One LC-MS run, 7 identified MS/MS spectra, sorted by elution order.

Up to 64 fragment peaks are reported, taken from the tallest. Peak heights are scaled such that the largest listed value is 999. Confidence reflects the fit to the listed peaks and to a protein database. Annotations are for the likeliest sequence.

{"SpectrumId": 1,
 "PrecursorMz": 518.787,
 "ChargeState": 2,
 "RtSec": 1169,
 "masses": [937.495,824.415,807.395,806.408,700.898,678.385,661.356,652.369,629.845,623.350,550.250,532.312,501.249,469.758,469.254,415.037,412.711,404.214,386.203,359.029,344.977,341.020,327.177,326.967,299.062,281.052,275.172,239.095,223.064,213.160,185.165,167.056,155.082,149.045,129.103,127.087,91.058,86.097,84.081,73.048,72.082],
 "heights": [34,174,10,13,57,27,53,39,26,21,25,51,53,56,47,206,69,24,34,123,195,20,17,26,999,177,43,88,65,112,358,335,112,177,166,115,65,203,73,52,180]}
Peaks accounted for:
y2	275.172
y3	404.214
y4	532.312
y5	661.356
y6	824.415
y6 2+	412.711
y7	937.495
y7 2+	469.254
b2	213.160
y1-H2O	129.103
y3-H2O	386.203
y6-H2O	806.408
y6-NH3	807.395
a2	185.165
internal YEKE	550.250
imm. V	72.082
imm. K-NH3	84.081
imm. L/I	86.097
Top candidate: VLYEKEQK
Posterior probability: 0.99

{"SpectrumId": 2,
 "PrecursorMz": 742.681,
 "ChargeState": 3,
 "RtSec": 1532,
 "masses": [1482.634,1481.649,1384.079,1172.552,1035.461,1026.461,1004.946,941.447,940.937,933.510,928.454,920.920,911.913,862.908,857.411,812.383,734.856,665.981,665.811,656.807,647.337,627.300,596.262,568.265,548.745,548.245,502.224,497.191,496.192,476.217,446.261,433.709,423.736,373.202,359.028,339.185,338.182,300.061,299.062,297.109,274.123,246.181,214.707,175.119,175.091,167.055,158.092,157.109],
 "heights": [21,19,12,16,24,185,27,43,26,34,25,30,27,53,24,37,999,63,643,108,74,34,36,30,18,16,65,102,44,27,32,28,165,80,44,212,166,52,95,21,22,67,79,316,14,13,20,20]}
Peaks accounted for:
y1	175.119
y6 2+	373.202
y15 2+	812.383
y16 2+	862.908
y18 3+	665.981
b4	502.224
b9 2+	476.217
b11 2+	548.245
b14	1481.649
b19 2+	1026.461
y1-H2O	157.109
y1-NH3	158.092
y7-NH3	857.411
y8-NH3	928.454
y17-NH3 2+	911.913
b11 2+ M+1	548.745
Top candidate: TERDTPGHGSGWAETPRTDR
Posterior probability: 0.90

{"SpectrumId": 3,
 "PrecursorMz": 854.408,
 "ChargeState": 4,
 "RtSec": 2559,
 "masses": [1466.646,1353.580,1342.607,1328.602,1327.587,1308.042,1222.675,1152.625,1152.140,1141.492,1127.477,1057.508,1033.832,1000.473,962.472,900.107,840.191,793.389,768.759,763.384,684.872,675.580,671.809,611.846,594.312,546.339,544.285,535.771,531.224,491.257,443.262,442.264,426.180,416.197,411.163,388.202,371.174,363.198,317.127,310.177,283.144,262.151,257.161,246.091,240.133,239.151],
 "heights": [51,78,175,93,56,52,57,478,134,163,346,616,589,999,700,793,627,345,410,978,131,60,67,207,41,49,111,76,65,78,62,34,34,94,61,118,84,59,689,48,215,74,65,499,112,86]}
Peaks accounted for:
y10 2+	544.285
y13 2+	684.872
y21 3+	763.384
y25 3+	900.107
y28 3+	1000.473
b2	246.091
b3	317.127
b4	416.197
b5	531.224
b11	1127.477
y10-NH3 2+	535.771
b13-NH3	1353.580
a4	388.202
internal APA	240.133
internal HSAD	411.163
Top candidate: MNAVDSVHSADSRYEESPAPALPQTSGASQRR
Posterior probability: 0.90

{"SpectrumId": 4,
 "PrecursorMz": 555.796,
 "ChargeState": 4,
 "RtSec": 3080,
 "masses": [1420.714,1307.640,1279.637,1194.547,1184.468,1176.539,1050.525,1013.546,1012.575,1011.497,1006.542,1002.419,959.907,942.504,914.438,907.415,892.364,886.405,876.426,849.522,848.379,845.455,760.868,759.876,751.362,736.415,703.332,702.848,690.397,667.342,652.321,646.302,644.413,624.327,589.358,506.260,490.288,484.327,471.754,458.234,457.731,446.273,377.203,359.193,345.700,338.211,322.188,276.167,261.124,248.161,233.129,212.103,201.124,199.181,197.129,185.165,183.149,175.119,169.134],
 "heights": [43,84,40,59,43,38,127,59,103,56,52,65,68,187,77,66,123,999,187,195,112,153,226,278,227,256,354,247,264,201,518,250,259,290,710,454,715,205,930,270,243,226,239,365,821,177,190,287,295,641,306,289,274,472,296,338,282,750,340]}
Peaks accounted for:
y2	248.161
y3	377.203
y4	490.288
y5	589.358
b2	212.103
b13 2+	703.332
b14 2+	759.876
y3-H2O	359.193
b14-NH3 2+	751.362
Top candidate: NPPNQSSNERPPSLLVIETK
Posterior probability: 0.90

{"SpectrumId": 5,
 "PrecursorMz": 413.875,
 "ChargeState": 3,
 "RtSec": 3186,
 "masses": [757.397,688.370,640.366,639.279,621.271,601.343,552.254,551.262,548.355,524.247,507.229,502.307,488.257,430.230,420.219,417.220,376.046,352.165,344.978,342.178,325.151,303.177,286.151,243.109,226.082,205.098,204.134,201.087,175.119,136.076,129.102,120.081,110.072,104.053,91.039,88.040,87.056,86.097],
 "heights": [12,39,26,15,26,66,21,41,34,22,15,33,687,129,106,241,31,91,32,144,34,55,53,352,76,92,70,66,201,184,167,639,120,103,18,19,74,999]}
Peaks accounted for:
y1	175.119
y2	303.177
y3	417.220
y4	488.257
y5	601.343
y6	688.370
b2	205.098
b3	352.165
b6	639.279
y2-NH3	286.151
b6-H2O	621.271
internal AE	201.087
internal NQ	243.109
imm. L/I	86.097
imm. N	87.056
imm. F	120.081
Top candidate: FGFAESIANQR
Posterior probability: 0.99

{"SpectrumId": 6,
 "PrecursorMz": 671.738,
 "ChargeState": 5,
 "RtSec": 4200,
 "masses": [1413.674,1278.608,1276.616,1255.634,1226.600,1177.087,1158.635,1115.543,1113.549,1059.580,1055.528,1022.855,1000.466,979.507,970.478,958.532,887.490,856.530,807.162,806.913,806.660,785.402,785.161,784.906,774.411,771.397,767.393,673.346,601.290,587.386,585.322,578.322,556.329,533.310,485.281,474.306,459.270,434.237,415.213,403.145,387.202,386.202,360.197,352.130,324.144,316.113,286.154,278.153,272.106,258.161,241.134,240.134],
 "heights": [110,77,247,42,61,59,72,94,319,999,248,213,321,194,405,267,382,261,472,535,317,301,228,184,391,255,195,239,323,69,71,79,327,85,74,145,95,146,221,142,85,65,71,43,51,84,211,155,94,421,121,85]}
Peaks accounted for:
y2	278.153
y3	415.213
y4	601.290
y6	771.397
y6 2+	386.202
y8	1000.466
y9	1113.549
y10	1276.616
y11	1413.674
y16 2+	970.478
y18 2+	1055.528
y25 3+	979.507
b3-H2O	272.106
b15-NH3 2+	784.906
internal AED	316.113
internal SAED	403.145
b15-NH3 2+ M+1	785.402
Top candidate: MSAEDIEKVNKGIGIENIHYLNDGLWHMK
Posterior probability: 0.90

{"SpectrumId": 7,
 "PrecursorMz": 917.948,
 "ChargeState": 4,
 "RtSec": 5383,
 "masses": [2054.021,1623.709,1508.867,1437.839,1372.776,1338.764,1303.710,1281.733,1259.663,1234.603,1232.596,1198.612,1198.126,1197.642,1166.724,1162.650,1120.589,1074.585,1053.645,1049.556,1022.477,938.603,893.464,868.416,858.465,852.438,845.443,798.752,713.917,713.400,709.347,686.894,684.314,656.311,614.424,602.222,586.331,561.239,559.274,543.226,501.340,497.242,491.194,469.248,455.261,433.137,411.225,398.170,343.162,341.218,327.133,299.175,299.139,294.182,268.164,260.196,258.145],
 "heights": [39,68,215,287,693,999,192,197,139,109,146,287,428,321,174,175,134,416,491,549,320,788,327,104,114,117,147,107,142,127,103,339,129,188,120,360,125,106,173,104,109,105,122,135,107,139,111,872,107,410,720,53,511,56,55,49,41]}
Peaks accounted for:
y3	341.218
y4	455.261
y8	893.464
y10	1049.556
y11	1162.650
y13	1372.776
y13 2+	686.894
y22 2+	1120.589
y24 2+	1197.642
y24 3+	798.752
b6	561.239
b6-H2O	543.226
b7-H2O	656.311
internal GSL	258.145
internal GLP	268.164
internal PNDM[Oxidation]Q	602.222
Top candidate: DLMGGSLPNDM[Oxidation]QPGPSPESEAGLPLLGVGMIHNPPK
Posterior probability: 0.90
Another precursor seems to contribute: YYAVGDIDPQVIQLLK (2+, m/z 918.00): y2 260.196, b2 327.133, b3 398.170, b4 497.242, y4 501.340, y5 614.424, y8 938.603, y11 1281.733, y12 1338.764, y13 1437.839, y14 1508.867

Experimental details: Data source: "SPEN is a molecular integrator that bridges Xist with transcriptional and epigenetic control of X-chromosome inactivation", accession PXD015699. The biological source of the sample is Mus musculus. Sample conditions: material: nuclear extract; extract: GFP-trap immunoprecipitate. The digest was prepared with trypsin. The fragmentation method was HCD, and the measurements were made on Q Exactive HF-X.